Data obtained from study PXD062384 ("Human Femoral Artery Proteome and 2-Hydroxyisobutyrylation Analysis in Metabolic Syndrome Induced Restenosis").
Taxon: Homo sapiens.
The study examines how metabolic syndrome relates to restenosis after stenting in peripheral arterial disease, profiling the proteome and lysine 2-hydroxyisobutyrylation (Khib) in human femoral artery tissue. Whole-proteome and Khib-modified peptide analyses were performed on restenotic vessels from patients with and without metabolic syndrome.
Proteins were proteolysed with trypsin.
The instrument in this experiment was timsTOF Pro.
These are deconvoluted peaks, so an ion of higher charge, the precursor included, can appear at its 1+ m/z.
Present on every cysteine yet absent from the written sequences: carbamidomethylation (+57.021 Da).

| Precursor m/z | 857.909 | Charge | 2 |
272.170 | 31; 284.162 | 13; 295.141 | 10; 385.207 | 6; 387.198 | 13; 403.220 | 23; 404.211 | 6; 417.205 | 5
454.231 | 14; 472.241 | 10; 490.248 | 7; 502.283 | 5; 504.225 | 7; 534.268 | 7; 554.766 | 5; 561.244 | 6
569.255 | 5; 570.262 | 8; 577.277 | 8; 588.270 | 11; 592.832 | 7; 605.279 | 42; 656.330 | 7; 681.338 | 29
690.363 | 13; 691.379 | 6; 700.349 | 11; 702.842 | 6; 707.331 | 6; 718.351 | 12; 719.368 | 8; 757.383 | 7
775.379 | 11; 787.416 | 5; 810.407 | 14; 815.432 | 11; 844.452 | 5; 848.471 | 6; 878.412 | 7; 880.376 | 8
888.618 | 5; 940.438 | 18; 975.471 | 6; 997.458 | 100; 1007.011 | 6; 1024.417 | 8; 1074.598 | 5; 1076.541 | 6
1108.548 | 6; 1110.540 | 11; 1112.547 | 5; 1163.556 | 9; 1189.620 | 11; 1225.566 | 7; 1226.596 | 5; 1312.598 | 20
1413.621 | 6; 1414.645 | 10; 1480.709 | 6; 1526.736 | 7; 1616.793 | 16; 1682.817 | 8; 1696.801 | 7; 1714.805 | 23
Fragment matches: 272.170 y2; 387.198 y3; 534.268 y4; 681.338 y5; 940.438 y7; 997.458 y8; 1110.540 y9; 1225.566 y10; 1312.598 y11; 1413.621 y12; 707.331 y12^2; 1526.736 y13; 403.220 b4; 490.248 b5; 605.279 b6; 718.351 b7; 775.379 b8; 284.162 b3-H2O; 385.207 b4-H2O; 472.241 b5-H2O; 700.349 b7-H2O; 757.383 b8-H2O; 1163.556 b11-H2O; 690.363 a7; 1714.805 precursor; 295.141 internal FF
Leading candidate: TSITSDIGMQFFDPR 0.99
Modifications: none
Calculated mass: 1713.8032 Da
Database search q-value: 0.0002
Source protein: Beta-sarcoglycan (SGCB, Q16585)
Protein positions: 160-174
Species: Homo sapiens
Precursor neutral mass: 1713.803 Da